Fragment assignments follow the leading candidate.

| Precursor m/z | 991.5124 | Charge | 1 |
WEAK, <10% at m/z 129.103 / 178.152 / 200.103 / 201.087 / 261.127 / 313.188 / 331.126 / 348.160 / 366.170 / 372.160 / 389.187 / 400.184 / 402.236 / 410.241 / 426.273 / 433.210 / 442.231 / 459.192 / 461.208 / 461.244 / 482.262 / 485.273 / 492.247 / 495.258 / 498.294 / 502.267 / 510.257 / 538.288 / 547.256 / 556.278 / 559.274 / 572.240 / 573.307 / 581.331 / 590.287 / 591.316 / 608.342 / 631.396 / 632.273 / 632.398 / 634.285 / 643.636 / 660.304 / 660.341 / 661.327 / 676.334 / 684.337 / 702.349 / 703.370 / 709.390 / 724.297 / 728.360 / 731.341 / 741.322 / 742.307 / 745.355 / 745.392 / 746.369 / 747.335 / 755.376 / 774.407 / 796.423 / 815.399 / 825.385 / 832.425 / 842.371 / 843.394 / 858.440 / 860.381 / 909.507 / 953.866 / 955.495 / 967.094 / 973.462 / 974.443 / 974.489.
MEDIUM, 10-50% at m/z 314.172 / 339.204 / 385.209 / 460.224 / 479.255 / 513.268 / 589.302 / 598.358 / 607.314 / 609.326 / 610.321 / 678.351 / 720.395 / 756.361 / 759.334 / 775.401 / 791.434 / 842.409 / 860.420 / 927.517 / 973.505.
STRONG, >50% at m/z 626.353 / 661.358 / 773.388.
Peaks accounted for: 773.388: b7; 626.353: b6; 860.420: b8; 513.268: b5; 791.434: y7; 479.255: y4; 607.314: y5; 678.351: y6; 973.505: p-H2O; 927.517: p-CH4SO; 598.358: a6; 842.409: b8-H2O; 609.326: b6-NH3; 589.302: y5-H2O; 756.361: b7-NH3; 314.172: b3; 385.209: b4; 460.224: internal AQLM(ox); 366.170: y3; 313.188: internal IAQ; 974.489: p-NH3; 709.390: b7-CH4SO; 261.127: internal LM(ox); 745.392: a7; 389.187: internal QLM(ox); 660.341: y6-H2O; 461.244: y4-H2O; 661.327: y6-NH3; 442.231: internal EIAQ; 590.287: y5-NH3; 755.376: b7-H2O; 796.423: b8-CH4SO; 201.087: b2; 608.342: b6-H2O; 843.394: b8-NH3; 774.407: y7-NH3; 426.273: internal IAQL; 485.273: a5; 832.425: a8; 200.103: internal AQ; 495.258: b5-H2O; 348.160: y3-H2O
What it could be:
1. AEIAQLM(ox)SL (secure)
Chemical formula: C42H74N10O15S; Theoretical neutral mass: 990.5056 Da; Precursor error: -0.5 ppm; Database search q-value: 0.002; Order not shown by the fragments: A1-E2
Looks chimeric with: SENPPSFTI [z=1] - 331.126: b3; 661.358: y6; 759.334: b7; 775.401: y7; 860.381: b8

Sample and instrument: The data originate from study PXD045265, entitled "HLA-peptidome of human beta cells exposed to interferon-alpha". The biological material was derived from Homo sapiens. Conditions of this sample: strain: ECN90 beta-cell line; material: pancreatic beta cells; treatment: interferon-alpha; fraction: even HPLC fractions pool. Peptides analyzed as is, no protease digest. Note that the instrument was Q Exactive HF.